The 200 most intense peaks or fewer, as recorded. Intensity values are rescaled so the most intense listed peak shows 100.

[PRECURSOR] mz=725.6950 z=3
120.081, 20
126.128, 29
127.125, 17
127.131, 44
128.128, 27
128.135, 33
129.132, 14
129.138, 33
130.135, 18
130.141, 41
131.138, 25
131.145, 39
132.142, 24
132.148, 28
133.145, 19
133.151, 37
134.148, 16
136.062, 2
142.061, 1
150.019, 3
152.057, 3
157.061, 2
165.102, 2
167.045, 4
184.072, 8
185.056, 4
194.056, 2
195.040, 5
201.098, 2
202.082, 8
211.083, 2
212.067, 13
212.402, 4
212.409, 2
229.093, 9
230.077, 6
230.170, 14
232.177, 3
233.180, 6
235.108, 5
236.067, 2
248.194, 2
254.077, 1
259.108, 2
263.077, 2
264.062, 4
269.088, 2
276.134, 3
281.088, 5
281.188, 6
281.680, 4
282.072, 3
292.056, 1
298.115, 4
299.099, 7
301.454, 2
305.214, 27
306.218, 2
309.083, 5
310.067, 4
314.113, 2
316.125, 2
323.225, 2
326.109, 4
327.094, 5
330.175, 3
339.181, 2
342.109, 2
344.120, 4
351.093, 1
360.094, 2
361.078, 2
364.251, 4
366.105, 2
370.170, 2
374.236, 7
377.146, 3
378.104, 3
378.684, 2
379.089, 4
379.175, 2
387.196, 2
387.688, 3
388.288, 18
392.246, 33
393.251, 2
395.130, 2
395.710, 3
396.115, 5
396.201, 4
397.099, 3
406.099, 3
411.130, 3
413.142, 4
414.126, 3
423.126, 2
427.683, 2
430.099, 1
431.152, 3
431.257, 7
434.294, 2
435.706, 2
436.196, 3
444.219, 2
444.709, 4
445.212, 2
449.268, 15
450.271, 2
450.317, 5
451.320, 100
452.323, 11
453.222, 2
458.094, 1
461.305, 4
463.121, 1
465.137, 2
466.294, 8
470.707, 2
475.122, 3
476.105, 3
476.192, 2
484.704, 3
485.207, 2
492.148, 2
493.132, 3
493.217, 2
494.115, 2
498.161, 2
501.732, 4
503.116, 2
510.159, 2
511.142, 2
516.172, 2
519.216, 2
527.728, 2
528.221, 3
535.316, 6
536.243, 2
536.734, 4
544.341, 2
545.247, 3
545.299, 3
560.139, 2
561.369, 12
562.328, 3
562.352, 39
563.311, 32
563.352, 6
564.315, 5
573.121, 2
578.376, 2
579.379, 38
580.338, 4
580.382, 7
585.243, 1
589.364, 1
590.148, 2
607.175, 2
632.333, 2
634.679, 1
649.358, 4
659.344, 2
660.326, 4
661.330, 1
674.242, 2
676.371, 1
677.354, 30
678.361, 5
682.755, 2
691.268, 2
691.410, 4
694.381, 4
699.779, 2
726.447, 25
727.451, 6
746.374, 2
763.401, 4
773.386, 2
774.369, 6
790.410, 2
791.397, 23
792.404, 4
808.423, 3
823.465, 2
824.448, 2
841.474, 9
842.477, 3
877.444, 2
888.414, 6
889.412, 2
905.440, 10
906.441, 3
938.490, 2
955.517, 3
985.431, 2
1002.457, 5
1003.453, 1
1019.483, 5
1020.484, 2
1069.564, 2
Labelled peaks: y1 (451.320) | y2 (579.379) | y4 (841.474) | y5 (955.517) | y6 (1069.564) | b1 (392.246) | b2 (449.268) | b3 (563.311) | b4 (677.354) | b5 (791.397) | b6 (905.440) | b7 (1019.483) | y1-NH3 (434.294) | y2-H2O (561.369) | y2-NH3 (562.352) | y2-NH3++ (281.680) | y4-H2O (823.465) | y4-NH3 (824.448) | y5-NH3 (938.490) | b2-H2O (431.257) | b3-H2O (545.299) | b4-H2O (659.344) | b4-NH3 (660.326) | b5-H2O (773.386) | b5-NH3 (774.369) | b6-NH3 (888.414) | b7-NH3 (1002.457) | a1 (364.251) | a3 (535.316) | a4 (649.358) | a5 (763.401) | a6 (877.444) | internal NS-H2O (184.072) | internal NN-CO (201.098) | internal NS (202.082) | internal NN (229.093) | internal ND (230.077) | internal FQ (276.134) | internal NNS-H2O (298.115) | internal NNS (316.125) | internal NND (344.120) | internal NDF (377.146) | internal SNND (431.152) | imm F (120.081) | intact tag (305.214) | reporter ion (126.128) | reporter ion (127.125) | reporter ion (127.131) | reporter ion (128.128) | reporter ion (128.135) | reporter ion (129.132) | reporter ion (129.138) | reporter ion (130.135) | reporter ion (130.141) | reporter ion (131.138) | reporter ion (131.145) | reporter ion (132.142) | reporter ion (132.148) | reporter ion (133.145) | reporter ion (133.151) | reporter ion (134.148) | intact tag iso1 (306.218) | b1 iso1 (393.251) | b2 iso1 (450.271) | y1 iso1 (452.323) | y2-NH3 iso1 (563.352) | b3 iso1 (564.315) | y2 iso1 (580.382) | b4-NH3 iso1 (661.330) | b4 iso1 (678.361) | b5 iso1 (792.404) | y4 iso1 (842.477) | b6-NH3 iso1 (889.412) | b6 iso1 (906.441) | b7-NH3 iso1 (1003.453) | b7 iso1 (1020.484)
Candidates:
1) [TMTpro]-SGNNNNNSNNDFQK[TMTpro] [firm, 99%]
Share of listed intensity explained: 72%
Protein's organism: Mus musculus
Termini: one end was not made by the enzyme

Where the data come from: The sample was obtained from Mus musculus. Cleaved with trypsin. Run on Q Exactive HF, fragmented with HCD.